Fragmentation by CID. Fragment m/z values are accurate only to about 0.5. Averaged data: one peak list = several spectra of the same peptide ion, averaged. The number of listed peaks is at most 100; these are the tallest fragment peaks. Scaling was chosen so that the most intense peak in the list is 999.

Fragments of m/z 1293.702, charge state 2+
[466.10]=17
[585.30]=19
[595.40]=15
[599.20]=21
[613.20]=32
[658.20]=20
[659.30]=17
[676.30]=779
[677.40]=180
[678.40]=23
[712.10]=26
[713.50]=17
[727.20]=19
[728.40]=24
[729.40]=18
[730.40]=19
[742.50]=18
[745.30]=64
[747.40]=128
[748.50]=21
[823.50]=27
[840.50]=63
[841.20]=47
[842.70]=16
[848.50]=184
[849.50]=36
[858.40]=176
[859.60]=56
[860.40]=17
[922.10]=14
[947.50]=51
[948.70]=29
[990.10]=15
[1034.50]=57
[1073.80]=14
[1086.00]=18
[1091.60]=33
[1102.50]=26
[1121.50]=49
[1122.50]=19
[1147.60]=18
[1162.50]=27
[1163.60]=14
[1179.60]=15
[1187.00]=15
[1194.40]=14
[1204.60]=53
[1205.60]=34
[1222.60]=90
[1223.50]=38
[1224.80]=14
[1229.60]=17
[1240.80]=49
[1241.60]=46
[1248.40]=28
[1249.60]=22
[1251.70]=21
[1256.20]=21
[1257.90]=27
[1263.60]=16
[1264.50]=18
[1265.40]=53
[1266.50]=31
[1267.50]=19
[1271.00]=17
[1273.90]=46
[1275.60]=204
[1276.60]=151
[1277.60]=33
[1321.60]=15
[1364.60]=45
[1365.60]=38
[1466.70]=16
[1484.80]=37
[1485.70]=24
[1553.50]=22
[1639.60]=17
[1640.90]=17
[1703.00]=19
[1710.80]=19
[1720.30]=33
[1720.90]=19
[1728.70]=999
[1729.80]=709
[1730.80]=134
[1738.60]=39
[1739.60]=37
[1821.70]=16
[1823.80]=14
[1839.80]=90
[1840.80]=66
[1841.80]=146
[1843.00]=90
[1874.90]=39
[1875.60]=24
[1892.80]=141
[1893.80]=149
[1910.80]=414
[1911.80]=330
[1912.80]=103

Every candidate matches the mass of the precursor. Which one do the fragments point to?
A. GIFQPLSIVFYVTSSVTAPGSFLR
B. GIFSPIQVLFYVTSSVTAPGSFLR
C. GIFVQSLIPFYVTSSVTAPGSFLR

Chosen: C (GIFVQSLIPFYVTSSVTAPGSFLR).

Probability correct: 0.99
Ion assignments: 676.30 (y6), 677.40 (y6 isotope), 728.40 (b7-NH3), 745.30 (b7), 747.40 (y7), 748.50 (y7 isotope), 840.50 (b8-H2O), 841.20 (b8-NH3), 848.50 (y8), 849.50 (y8 isotope), 858.40 (b8), 859.60 (b8 isotope), 947.50 (y9), 1034.50 (y10), 1102.50 (b10), 1121.50 (y11), 1122.50 (y11 isotope), 1204.60 (y12-H2O), 1222.60 (y12), 1223.50 (y12 isotope), 1248.40 (b11-NH3), 1249.60 (b11-NH3 isotope), 1364.60 (b12), 1365.60 (b12 isotope), 1484.80 (y14), 1485.70 (y14 isotope), 1728.70 (y16), 1729.80 (y16 isotope), 1839.80 (b17), 1840.80 (b17 isotope), 1841.80 (y17), 1843.00 (y17 isotope), 1892.80 (b18-H2O), 1893.80 (b18-H2O isotope), 1910.80 (b18), 1911.80 (b18 isotope)